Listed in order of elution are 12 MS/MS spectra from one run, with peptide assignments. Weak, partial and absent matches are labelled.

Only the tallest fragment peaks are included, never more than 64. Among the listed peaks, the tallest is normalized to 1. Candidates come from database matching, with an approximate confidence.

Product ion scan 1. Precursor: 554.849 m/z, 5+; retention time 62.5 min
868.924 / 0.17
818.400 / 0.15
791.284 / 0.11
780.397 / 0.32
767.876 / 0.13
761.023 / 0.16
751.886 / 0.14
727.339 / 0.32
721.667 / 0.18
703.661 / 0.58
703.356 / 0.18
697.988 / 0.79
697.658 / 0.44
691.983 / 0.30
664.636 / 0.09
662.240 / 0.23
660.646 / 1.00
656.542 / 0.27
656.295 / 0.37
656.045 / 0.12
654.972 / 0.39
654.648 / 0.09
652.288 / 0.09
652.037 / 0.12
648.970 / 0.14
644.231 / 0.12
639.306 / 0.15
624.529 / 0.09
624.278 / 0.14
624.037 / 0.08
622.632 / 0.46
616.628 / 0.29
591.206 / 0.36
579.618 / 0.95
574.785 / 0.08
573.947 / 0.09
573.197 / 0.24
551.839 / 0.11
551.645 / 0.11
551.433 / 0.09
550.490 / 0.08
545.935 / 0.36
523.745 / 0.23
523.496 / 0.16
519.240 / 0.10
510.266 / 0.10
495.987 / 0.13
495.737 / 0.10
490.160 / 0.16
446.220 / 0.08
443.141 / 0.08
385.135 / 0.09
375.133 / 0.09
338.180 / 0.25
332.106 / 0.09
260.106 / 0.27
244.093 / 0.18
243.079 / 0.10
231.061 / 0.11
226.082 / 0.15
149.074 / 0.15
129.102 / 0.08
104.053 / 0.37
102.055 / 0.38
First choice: MQN(deam)DTAENETTEKEEKSESRQER - 98%
Annotated peaks:
y5^2: 338.180
y7^2 +SE: 446.220
y8^2 +K: 510.266
y9^2 +E: 574.785
y10^2 +E: 639.306
y11^2 +K: 703.356
y12^2 +E: 767.876
y13^2 +T: 818.400
y13^3: 545.935
y14^2 +T: 868.924
y14^3: 579.618
y15^3 +E: 622.632
y16^3 +N: 660.646
y17^3 +E: 703.661
y18^3 +A: 727.339
y19^3 +T: 761.023
b2 +MQ: 260.106
b3 +N(deam): 375.133
b4 +D: 490.160
b5 +T: 591.206
b6 +A: 662.240
b7 +E: 791.284
b2-17: 243.079
b5-18: 573.197
b6-18: 644.231
int. N(deam)D: 231.061
int. QN(deam): 244.093
int. N(deam)DT: 332.106
imm E: 102.055
imm M: 104.053

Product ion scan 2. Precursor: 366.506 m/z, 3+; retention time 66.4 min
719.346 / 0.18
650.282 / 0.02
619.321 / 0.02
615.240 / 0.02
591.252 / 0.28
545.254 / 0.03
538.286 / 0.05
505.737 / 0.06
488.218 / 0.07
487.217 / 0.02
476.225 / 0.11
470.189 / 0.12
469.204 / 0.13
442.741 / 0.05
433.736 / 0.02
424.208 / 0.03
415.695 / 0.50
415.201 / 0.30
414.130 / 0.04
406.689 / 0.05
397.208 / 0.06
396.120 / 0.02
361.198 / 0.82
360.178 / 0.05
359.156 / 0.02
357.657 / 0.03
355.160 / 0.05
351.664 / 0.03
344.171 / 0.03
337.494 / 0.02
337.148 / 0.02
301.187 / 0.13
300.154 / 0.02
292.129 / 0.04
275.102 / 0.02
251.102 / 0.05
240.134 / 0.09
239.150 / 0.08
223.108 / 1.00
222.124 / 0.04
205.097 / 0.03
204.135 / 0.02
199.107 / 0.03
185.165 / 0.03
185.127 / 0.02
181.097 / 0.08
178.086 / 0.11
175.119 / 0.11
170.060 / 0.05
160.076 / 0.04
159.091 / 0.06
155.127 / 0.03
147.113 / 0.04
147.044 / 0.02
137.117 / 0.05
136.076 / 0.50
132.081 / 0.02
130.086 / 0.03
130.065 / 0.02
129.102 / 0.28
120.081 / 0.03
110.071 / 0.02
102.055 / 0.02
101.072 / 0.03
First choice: SYQKN(deam)DWR - 99%
Annotated peaks:
y1 +R: 175.119
y2 +W: 361.198
y3 +D: 476.225
y4 +N(deam): 591.252
y5 +K: 719.346
y5^2: 360.178
y6^2 +Q: 424.208
y7^2 +Y: 505.737
y7^3: 337.494
b2 +SY: 251.102
y2-17: 344.171
y5-17^2: 351.664
y6-18^2: 415.201
y6-17^2: 415.695
a2: 223.108
int. YQ: 292.129
int. KN(deam)D: 359.156
int. QKN(deam)D: 487.217
imm Q: 101.072
imm Y: 136.076
imm W: 159.091

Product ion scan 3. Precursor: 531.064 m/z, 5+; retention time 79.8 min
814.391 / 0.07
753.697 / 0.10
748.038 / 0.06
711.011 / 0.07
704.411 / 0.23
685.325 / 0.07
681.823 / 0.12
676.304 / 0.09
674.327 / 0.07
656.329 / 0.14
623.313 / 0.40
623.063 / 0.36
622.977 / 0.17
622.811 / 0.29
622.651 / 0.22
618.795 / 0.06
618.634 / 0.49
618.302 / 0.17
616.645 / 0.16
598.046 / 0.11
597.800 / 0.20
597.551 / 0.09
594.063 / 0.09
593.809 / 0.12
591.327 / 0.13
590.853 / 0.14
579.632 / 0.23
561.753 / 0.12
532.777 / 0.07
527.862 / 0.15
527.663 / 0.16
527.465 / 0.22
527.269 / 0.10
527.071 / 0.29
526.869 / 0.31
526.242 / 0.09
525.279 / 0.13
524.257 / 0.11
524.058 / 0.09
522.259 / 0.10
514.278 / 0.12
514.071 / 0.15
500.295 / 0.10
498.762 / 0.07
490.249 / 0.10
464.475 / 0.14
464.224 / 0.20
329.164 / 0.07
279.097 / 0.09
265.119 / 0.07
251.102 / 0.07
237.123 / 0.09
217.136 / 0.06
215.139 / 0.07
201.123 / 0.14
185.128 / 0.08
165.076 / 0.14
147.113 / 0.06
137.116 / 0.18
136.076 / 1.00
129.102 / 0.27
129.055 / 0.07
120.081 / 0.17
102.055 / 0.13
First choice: YTKEYTEYNEEKKKEAEELAR - 90%
Annotated peaks:
y13^3: 525.279
y14^3 +Y: 579.632
y15^3 +E: 622.651
y16^3 +T: 656.329
y18^3 +EY: 753.697
b2 +YT: 265.119
b4 +KE: 522.259
b5 +Y: 685.325
a2: 237.123
parent-18^5: 527.465
parent-17^5: 527.663
imm E: 102.055
imm Y: 136.076
parent-17^5 isotope: 527.862

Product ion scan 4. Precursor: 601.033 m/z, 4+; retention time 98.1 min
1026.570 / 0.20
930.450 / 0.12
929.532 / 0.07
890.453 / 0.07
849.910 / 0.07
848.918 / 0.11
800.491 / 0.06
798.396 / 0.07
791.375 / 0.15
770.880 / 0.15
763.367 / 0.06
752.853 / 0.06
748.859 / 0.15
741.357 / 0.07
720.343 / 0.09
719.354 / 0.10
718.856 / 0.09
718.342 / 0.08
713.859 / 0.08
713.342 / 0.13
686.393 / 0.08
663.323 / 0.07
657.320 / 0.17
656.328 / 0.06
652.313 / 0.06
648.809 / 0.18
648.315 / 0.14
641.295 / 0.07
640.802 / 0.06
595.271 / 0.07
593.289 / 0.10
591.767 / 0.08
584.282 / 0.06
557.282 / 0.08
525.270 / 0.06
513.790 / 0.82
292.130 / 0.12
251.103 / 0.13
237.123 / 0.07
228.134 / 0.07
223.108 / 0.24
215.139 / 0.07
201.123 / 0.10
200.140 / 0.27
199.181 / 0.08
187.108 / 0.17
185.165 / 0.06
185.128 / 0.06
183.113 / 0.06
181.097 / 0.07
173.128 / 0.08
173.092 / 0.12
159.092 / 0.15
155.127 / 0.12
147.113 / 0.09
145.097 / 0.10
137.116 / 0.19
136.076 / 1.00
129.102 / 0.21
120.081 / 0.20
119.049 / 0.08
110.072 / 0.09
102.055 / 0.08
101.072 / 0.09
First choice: YSYQYTVAN(deam)KEYVAYSHTGR - 99%
Annotated peaks:
y5: 557.282
y6 +Y: 720.343
y7 +A: 791.375
y8 +V: 890.453
y12^2: 713.342
y13^2 +A: 748.859
y14^2 +V: 798.396
y15^2 +T: 848.918
y16^2 +Y: 930.450
y17^3 +Q: 663.323
b2 +YS: 251.103
a2: 223.108
imm Q: 101.072
imm E: 102.055
imm H: 110.072
imm Y: 136.076

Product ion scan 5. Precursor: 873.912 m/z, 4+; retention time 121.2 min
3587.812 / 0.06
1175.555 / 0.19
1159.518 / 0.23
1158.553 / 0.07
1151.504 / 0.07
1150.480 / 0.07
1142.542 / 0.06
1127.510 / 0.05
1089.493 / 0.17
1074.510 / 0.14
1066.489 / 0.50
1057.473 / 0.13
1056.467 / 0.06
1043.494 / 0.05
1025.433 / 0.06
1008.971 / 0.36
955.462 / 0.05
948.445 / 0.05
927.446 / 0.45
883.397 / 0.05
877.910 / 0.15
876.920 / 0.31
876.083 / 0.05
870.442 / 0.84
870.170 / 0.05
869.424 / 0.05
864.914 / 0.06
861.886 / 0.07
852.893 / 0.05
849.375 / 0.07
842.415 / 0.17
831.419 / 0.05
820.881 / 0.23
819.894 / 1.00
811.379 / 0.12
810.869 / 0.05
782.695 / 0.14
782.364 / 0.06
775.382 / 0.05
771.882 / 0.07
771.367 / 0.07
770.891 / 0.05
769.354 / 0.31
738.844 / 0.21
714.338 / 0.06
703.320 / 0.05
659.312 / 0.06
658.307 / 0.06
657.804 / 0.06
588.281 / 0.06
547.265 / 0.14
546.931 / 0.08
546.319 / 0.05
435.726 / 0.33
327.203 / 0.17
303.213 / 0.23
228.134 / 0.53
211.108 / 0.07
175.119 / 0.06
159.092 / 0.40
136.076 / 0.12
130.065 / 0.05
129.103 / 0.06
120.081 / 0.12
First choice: LNVFKNDQDTWDYTNPNLSGQGDPGSNPN(deam)KR - 75% / LNVFKNDQDTWDYTNPNLSGQGDPGSN(deam)PNKR - 20%
Annotated peaks, taking the likeliest candidate:
y1 +R: 175.119
y2 +K: 303.213
y8: 870.442
y8^2: 435.726
y13^2: 657.804
y14^2 +L: 714.338
y15^2 +N: 771.367
y16^2 +P: 819.894
y16^3: 546.931
y17^2 +N: 876.920
y18^2 +T: 927.446
y19^2 +Y: 1008.971
y20^2 +D: 1066.489
y21^2 +W: 1159.518
b2 +LN: 228.134
b3 +V: 327.203
b9: 1074.510
b10 +T: 1175.555
b10^2: 588.281
b12^2 +WD: 738.844
y20-18^2: 1057.473
b2-17: 211.108
b10-17: 1158.553
b13-18^2: 811.379
b14-18^2: 861.886
imm F: 120.081
imm Y: 136.076
imm W: 159.092
y16^3 isotope: 547.265
y13^2 isotope: 658.307

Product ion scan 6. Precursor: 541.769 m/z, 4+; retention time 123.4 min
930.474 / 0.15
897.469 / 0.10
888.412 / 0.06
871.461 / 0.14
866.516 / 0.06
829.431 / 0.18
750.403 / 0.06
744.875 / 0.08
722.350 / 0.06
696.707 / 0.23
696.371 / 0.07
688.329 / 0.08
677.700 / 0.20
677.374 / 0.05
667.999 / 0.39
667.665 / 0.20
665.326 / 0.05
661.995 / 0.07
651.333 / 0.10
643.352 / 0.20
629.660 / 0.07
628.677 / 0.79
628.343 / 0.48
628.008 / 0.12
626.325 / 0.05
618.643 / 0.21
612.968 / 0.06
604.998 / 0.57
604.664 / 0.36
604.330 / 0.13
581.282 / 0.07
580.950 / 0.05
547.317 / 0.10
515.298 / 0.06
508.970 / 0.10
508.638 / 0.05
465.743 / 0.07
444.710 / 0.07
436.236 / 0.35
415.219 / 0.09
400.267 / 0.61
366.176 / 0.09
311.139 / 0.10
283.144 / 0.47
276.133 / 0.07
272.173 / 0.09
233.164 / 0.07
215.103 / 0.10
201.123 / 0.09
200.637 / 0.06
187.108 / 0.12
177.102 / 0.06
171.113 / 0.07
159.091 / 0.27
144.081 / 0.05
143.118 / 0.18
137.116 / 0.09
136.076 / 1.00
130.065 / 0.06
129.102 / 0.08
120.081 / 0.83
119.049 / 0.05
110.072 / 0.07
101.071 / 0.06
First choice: YFLN(deam)HIDQTTTWQDPRK - 90% / YFLNHIDQTTTWQDPRK as its M+1 isotope - 5%
Annotated peaks, taking the likeliest candidate:
y3 +PRK: 400.267
y3^2: 200.637
y4 +D: 515.298
y5 +Q: 643.352
y6 +W: 829.431
y6^2: 415.219
y7 +T: 930.474
y7^2: 465.743
y11^2: 688.329
y12^2 +I: 744.875
y14^3 +N(deam)H: 580.950
y15^3 +L: 618.643
y16^3 +F: 667.665
b2 +YF: 311.139
y1-18: 129.102
y5-17: 626.325
a2: 283.144
int. LN(deam)H: 366.176
imm Q: 101.071
imm H: 110.072
imm F: 120.081
imm Y: 136.076
imm W: 159.091
y14^3 isotope: 581.282
y16^3 isotope: 667.999

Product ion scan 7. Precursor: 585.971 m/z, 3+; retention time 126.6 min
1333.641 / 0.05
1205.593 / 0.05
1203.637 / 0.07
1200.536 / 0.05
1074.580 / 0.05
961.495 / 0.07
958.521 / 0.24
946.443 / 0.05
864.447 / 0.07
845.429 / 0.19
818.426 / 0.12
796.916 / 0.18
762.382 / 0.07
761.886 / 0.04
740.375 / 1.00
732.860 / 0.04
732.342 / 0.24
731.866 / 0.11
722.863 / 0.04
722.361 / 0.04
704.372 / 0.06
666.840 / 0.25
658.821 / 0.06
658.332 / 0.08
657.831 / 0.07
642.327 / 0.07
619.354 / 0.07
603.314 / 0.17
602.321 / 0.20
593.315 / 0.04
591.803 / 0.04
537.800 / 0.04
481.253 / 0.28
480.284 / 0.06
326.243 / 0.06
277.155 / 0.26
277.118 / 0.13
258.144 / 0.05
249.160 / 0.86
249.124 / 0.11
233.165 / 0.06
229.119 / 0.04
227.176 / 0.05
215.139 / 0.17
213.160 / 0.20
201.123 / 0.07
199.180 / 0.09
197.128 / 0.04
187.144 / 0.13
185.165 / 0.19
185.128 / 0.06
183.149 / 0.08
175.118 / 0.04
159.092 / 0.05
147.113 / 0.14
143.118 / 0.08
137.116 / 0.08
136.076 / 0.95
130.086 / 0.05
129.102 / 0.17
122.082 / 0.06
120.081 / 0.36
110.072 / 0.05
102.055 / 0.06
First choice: YLFEEDNLLRSTQK - 99%
Annotated peaks:
y1 +K: 147.113
y5: 619.354
y8^2 +NLL: 480.284
y9 +D: 1074.580
y9^2: 537.800
y10 +E: 1203.637
y10^2: 602.321
y11^2 +E: 666.840
y12^2 +F: 740.375
y13^2 +L: 796.916
b2 +YL: 277.155
y1-18: 129.102
y1-17: 130.086
y2-17: 258.144
y10-18^2: 593.315
y11-18^2: 657.831
y11-17^2: 658.332
y12-17^2: 731.866
b12-17^2: 732.860
a2: 249.160
int. LL-28: 199.180
int. LL: 227.176
int. FE-28: 249.124
int. FE: 277.118
imm E: 102.055
imm F: 120.081
imm Y: 136.076

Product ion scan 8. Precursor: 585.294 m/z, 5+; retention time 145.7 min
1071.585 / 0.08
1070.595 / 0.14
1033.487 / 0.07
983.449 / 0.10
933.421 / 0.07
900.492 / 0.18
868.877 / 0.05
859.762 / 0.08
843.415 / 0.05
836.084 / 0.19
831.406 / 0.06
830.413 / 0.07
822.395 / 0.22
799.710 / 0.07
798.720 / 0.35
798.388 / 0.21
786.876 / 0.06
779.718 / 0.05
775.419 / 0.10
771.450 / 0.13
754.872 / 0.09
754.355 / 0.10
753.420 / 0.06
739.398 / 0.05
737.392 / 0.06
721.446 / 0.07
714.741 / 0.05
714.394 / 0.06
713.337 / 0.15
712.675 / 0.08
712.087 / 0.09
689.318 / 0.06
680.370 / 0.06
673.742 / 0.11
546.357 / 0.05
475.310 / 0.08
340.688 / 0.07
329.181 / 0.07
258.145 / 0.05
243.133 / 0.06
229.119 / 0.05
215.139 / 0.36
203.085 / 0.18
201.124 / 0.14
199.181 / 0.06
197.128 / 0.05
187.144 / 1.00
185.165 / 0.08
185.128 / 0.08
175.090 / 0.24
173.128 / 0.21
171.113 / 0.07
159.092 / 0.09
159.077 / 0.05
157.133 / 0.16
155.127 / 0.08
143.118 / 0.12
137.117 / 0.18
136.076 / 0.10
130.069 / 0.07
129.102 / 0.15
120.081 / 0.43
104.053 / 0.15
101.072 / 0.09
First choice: TLMALGSLAVTKNDGHYRGDPNWFMK - 90%
Annotated peaks:
y6: 822.395
y12^2: 754.355
y14^2 +ND: 868.877
y16^2 +TK: 983.449
y18^3 +AV: 712.675
y21^3 +GSL: 798.388
y22^3 +L: 836.084
y23^3 +A: 859.762
b2 +TL: 215.139
y1-18: 129.102
b2-18: 197.128
a2: 187.144
int. LG-28: 143.118
int. AL-28: 157.133
int. LG: 171.113
int. SL-28: 173.128
int. MA-28: 175.090
int. AL: 185.128
int. SL: 201.124
int. MA: 203.085
int. LGS: 258.145
int. ALGS: 329.181
imm M: 104.053
imm F: 120.081
imm Y: 136.076
imm W: 159.092
y21^3 isotope: 798.720

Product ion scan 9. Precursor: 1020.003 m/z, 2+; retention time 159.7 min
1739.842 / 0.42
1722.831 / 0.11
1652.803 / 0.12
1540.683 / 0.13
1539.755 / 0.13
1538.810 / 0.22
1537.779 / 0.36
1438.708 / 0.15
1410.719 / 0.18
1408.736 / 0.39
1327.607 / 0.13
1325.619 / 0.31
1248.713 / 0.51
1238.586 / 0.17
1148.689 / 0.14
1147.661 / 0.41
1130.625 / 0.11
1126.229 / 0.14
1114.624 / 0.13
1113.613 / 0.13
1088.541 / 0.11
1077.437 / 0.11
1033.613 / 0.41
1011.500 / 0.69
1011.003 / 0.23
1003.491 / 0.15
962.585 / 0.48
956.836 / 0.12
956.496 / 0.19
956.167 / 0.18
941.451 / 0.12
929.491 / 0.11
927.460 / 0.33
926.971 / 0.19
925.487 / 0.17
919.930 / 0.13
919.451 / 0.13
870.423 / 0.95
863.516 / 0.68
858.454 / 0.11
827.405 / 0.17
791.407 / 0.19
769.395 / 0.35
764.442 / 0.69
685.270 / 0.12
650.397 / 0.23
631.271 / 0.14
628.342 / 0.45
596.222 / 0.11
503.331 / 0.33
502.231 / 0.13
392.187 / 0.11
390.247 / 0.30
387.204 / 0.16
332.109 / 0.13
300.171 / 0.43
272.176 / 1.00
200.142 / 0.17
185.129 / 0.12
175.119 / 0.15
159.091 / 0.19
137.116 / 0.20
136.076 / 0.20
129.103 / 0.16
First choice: WLSDEC(cam)TNAVVNFLSRK - 99%
Annotated peaks:
y3 +SRK: 390.247
y4 +L: 503.331
y5 +F: 650.397
y6 +N: 764.442
y7 +V: 863.516
y8 +V: 962.585
y9 +A: 1033.613
y10 +N: 1147.661
y11 +T: 1248.713
y12 +C(cam): 1408.736
y13 +E: 1537.779
y13^2: 769.395
y14 +D: 1652.803
y15 +S: 1739.842
y15^2: 870.423
y16^2 +L: 926.971
b2 +WL: 300.171
b3 +S: 387.204
b4 +D: 502.231
b5 +E: 631.271
b9: 1077.437
y1-18: 129.103
y10-17: 1130.625
y15-17: 1722.831
a2: 272.176
parent-18^2: 1011.003
parent-17^2: 1011.500
int. SDE: 332.109
imm W: 159.091

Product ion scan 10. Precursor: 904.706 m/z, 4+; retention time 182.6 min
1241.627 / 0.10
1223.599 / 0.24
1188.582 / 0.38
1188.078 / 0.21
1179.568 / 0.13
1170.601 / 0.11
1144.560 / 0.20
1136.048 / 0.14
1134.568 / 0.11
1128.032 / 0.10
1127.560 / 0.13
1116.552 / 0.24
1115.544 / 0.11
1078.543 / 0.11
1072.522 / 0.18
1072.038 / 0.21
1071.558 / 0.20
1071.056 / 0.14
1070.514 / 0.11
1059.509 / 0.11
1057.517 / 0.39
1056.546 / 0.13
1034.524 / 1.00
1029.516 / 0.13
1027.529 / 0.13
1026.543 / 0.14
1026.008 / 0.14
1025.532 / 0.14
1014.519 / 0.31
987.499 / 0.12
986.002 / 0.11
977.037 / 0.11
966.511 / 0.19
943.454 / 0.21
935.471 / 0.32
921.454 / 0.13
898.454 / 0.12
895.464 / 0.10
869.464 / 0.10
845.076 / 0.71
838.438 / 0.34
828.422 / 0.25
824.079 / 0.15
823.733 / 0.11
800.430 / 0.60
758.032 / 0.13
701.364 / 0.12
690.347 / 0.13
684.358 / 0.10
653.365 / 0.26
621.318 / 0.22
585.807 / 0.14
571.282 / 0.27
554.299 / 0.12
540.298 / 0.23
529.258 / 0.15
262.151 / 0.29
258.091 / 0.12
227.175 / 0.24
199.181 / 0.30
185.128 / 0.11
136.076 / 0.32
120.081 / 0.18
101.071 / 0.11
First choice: VPAGSAAVFPC(cam)IASGYPTPDISWSKLDGSLPPDSR - 90%
Annotated peaks:
y2 +SR: 262.151
y5 +PPD: 571.282
y6 +L: 684.358
y8 +GS: 828.422
y9 +D: 943.454
y10 +L: 1056.546
y17^2: 935.471
y18^2 +T: 986.002
y19^2 +P: 1034.524
y21^2 +GY: 1144.560
y22^2 +S: 1188.078
y23^2 +A: 1223.599
b7: 554.299
b8 +V: 653.365
b9 +F: 800.430
b11 +PC(cam): 1057.517
b12 +I: 1170.601
b13 +A: 1241.627
y19-18^2: 1025.532
y19-17^2: 1026.008
y21-17^2: 1136.048
y22-17^2: 1179.568
a11: 1029.516
int. IA: 185.128
int. PC(cam): 258.091
imm F: 120.081
imm Y: 136.076
y22^2 isotope: 1188.582

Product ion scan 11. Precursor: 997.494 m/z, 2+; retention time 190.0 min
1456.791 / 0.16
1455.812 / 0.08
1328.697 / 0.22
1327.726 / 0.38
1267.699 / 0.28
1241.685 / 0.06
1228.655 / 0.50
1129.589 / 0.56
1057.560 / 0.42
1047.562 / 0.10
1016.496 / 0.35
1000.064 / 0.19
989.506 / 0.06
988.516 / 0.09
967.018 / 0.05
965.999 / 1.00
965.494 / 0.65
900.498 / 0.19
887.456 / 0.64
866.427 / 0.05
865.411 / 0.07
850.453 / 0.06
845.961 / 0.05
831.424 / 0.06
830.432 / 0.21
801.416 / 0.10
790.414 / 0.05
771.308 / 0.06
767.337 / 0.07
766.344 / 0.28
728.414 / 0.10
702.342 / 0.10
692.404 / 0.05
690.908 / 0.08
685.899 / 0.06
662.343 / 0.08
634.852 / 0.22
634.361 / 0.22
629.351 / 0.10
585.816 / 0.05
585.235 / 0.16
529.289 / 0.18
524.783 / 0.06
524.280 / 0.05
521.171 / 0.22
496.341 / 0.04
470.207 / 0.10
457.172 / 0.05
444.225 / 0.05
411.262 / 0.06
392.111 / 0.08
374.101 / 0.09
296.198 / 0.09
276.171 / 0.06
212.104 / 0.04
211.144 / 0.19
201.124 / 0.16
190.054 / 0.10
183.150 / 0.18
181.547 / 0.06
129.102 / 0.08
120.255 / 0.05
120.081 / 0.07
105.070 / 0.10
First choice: (ac)-M(ox)DSFKVVLEGPAPWGFR - 99%
Annotated peaks:
y5: 662.343
y7 +PA: 830.432
y8 +G: 887.456
y8^2: 444.225
y9 +E: 1016.496
y10 +L: 1129.589
y11 +V: 1228.655
y12 +V: 1327.726
y13 +K: 1455.812
y13^2: 728.414
b1 +(ac)-M(ox): 190.054
b3 +DS: 392.111
b6 +FKV: 766.344
b7 +V: 865.411
b3-18: 374.101
b4-18: 521.171
b6-64: 702.342
b7-64: 801.416
parent-64^2: 965.494
imm F: 120.081
parent-64^2 isotope: 965.999

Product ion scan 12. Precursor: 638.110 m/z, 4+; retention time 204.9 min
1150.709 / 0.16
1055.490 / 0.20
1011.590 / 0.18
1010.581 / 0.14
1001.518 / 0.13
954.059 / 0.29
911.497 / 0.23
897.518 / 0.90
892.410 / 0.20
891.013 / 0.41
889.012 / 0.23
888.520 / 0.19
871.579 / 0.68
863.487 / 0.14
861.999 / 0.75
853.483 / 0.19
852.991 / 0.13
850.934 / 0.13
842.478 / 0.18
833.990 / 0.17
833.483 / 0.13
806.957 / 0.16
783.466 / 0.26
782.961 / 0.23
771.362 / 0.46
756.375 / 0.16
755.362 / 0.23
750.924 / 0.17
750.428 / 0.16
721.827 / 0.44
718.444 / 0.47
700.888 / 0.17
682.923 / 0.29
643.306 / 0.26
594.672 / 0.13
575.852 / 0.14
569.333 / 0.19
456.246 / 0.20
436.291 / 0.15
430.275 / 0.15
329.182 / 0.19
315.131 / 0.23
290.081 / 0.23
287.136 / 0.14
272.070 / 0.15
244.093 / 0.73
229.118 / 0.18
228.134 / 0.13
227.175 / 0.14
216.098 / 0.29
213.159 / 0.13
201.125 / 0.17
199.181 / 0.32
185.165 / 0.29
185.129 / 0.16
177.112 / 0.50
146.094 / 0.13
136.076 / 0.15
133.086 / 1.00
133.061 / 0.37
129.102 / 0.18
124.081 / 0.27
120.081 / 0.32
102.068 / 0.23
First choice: DQASQLLAGTEATLGHAKTLLAAIR - 99%
Annotated peaks:
y4: 430.275
y11: 1150.709
y11^2: 575.852
y13^2 +TL: 682.923
y14^2 +A: 718.444
y15^2 +E: 782.961
y16^2 +T: 833.483
y17^2 +G: 861.999
y18^2 +A: 897.518
y19^2 +L: 954.059
b2 +DQ: 244.093
b3 +A: 315.131
b6 +SQL: 643.306
y17-18^2: 852.991
y17-17^2: 853.483
y18-18^2: 888.520
y18-17^2: 889.012
a2: 216.098
a3: 287.136
int. SQL: 329.182
y15^2 isotope: 783.466
y16^2 isotope: 833.990

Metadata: Organism of origin: Homo sapiens. Sample details: material: FFPE prostate tissue; extract: whole cell protein extract; method: super-SILAC spike-in, SAX fractionation, Q Exactive. The protease here was trypsin. Frag. method: HCD.